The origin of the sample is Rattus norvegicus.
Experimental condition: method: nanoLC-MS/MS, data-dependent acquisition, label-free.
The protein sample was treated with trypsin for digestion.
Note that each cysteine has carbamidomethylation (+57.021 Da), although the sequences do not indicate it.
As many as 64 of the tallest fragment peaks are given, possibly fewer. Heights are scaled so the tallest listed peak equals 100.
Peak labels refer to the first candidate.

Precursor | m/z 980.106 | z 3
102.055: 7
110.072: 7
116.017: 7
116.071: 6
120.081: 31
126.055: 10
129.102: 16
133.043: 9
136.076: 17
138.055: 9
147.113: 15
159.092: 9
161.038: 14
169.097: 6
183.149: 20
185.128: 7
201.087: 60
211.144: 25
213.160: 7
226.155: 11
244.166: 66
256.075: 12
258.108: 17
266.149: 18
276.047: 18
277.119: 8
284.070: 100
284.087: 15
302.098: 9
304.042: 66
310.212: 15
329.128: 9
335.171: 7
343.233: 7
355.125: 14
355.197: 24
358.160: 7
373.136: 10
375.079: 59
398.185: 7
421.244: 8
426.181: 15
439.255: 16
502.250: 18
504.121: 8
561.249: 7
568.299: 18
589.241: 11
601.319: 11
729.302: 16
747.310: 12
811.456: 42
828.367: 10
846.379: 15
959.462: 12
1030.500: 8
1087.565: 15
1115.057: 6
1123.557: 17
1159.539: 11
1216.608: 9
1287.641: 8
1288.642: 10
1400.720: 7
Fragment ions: y1 at 147.113; y2 at 244.166; y4 at 502.250; y5 at 601.319; y7 at 811.456; y9 at 1087.565; y10 at 1216.608; y11 at 1287.641; y12 at 1400.720; y20 2+ at 1123.557; y1-H2O at 129.102; y2-H2O at 226.155; y3-H2O at 355.197; a1 at 133.043; internal-AEG at 258.108; internal-PPA at 266.149; internal-EGD-H2O at 284.087; internal-EGD at 302.098; internal-PLV at 310.212; internal-PAC at 329.128; internal-VEE at 358.160; internal-AEGD at 373.136; internal-PPAC at 426.181; internal-Q[Deamidated]PLV at 439.255; internal-PLVEE at 568.299; internal-PPACY at 589.241; E immonium at 102.055; F immonium at 120.081; Y immonium at 136.076; y11 iso1 at 1288.642
Best hit: CCAEGDPPACYGTVLAEFQ[Deamidated]PLVEEPK - 90%
Modifications: deamidation on Q19 | Formula: C127H192N30O44S3 | Monoisotopic mass: 2937.2871 Da | Matched intensity: 45% | Source protein: Albumin (Alb, P02770) | Residues: 384-409 | Measured neutral mass: 2937.296 Da